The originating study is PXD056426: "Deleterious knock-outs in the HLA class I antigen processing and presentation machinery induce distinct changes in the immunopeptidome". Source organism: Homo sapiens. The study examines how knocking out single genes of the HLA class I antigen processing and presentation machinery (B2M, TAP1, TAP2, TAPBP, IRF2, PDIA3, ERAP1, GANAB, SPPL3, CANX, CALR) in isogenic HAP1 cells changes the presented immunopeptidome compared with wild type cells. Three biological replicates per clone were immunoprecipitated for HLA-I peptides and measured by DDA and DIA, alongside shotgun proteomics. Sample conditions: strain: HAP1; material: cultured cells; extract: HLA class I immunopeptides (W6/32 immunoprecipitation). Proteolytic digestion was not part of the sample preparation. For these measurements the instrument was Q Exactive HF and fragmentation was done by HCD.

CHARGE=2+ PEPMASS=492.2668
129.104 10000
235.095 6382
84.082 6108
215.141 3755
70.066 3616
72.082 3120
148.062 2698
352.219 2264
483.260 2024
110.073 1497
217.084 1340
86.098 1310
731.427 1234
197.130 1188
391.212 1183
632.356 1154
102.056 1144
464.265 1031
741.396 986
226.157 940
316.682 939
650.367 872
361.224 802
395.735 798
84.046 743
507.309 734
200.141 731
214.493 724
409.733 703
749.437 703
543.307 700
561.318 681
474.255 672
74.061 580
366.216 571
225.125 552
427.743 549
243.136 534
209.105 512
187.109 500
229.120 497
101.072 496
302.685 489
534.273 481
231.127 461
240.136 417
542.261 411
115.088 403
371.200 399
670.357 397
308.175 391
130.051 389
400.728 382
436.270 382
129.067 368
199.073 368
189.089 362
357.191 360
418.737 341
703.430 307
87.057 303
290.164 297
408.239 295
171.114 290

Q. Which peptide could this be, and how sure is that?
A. ELAKHAVSE 0.99

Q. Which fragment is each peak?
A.
72.082  immonium V
84.046  immonium E-H2O
84.082  immonium K-NH3
86.098  immonium L/I
102.056  a1
110.073  immonium H
130.051  y1-H2O
148.062  y1
171.114  internal-AV
187.109  internal-VS
200.141  internal-AK
209.105  internal-HA
215.141  a2
217.084  y2-H2O
225.125  b2-H2O
235.095  y2
243.136  b2
308.175  internal-HAV
316.682  b6-H2O²⁺
366.216  b7-H2O²⁺
371.200  y7²⁺
408.239  internal-AKHA
409.733  b8-H2O²⁺
418.737  b8²⁺
427.743  y8²⁺
436.270  internal-KHAV
483.260  p-H2O²⁺
542.261  y5
561.318  b5-H2O
632.356  b6-H2O
650.367  b6
670.357  y6
731.427  b7-H2O
741.396  y7
749.437  b7

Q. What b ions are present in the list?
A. b2, b6, b7 and b8.